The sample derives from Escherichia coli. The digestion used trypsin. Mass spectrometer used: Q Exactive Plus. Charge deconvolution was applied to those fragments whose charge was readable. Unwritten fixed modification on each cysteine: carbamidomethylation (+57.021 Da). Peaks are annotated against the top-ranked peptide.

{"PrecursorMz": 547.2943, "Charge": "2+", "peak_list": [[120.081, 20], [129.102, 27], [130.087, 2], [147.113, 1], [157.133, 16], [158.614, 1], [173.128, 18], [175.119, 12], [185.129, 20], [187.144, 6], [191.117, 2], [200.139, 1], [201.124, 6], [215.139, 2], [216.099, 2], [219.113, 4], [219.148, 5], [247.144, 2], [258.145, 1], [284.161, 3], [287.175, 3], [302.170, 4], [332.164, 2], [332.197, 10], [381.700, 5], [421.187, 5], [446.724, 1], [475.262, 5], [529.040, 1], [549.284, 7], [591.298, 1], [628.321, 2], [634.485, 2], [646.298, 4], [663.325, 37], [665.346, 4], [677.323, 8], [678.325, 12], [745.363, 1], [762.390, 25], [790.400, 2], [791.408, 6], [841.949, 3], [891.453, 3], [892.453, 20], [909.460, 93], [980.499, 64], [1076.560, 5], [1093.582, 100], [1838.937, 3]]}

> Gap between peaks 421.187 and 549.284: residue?
Spacing 128.097 -> lysine (K), residue mass 128.095.

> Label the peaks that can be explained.
175.119 y1, 421.187 y3, 549.284 y4, 663.325 y5, 332.164 y5++, 762.390 y6, 381.700 y6++, 909.460 y7, 980.499 y8, 185.129 b2, 332.197 b3, 646.298 y5-NH3, 745.363 y6-NH3, 891.453 y7-H2O, 446.724 y7-NH3++, 157.133 a2, 1093.582 parent, 191.117 int(AF-CO), 219.113 int(AF), 219.148 int(FV-CO), 247.144 int(FV), 120.081 imm. F

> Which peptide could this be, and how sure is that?
IAFVNKMDR (confidence 0.99)

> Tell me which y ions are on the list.
y1, y3, y4, y5, y6, y7 and y8.

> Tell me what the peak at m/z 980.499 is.
At m/z 980.499 the ion is y8, which denotes the last 8 residues (AFVNKMDR), charge 1+.